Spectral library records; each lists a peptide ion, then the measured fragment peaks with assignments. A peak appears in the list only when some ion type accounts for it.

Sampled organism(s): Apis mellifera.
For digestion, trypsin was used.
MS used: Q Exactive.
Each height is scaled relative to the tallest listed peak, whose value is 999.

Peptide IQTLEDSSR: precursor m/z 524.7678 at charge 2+
175.12 309 y1
225.12 101 b2-NH3
242.15 120 b2
349.18 237 y3
464.21 163 y4
593.25 193 y5
706.33 248 y6
807.38 999 y7
917.44 199 y8-H2O
918.41 161 y8-NH3
Confidence: 0.99